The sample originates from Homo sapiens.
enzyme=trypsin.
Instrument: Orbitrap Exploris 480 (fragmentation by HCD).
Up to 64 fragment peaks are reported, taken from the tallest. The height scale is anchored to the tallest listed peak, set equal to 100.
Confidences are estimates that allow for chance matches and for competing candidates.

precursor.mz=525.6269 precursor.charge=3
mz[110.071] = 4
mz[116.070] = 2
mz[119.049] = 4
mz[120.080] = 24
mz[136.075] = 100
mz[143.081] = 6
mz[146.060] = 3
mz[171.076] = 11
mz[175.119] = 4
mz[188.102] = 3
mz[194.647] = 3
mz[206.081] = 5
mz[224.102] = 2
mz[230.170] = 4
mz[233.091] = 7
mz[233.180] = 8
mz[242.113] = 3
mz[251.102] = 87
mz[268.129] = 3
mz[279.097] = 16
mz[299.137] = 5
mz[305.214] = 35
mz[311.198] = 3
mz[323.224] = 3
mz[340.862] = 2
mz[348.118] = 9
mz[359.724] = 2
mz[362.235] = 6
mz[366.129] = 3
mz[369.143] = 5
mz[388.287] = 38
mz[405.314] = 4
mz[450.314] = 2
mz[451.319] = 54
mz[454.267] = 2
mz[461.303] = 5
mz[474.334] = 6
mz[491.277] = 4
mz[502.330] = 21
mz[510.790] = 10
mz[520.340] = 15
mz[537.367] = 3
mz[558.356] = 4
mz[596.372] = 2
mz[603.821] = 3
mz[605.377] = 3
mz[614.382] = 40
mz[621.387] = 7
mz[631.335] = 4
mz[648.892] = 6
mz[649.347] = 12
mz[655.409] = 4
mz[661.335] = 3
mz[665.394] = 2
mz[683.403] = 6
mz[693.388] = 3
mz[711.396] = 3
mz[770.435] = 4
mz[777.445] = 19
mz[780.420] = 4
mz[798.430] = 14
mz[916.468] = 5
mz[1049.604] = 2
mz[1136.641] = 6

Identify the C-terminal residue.
K = lysine.

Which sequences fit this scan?
DYSK(+304.21)YYK(+304.21), 0.99

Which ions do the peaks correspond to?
{"Y immonium": 136.08, "a(2)": 251.10, "b(2)": 279.10, "whole tag": 305.21, "b(3)-H2O": 348.12, "b(3)": 366.13, "y(1)": 451.32, "internal-SK(+304.21)-H2O": 502.33, "internal-SK(+304.21)": 520.34, "y(2)-H2O": 596.37, "y(4)++": 605.38, "y(2)": 614.38, "y(5)++": 648.89, "internal-YSK(+304.21)-H2O": 665.39, "internal-YSK(+304.21)": 683.40, "a(4)": 770.44, "y(3)": 777.45, "b(4)-H2O": 780.42, "b(4)": 798.43}

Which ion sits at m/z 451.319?
m/z 451.319, ion y(1), the last residue (K), charge 1+.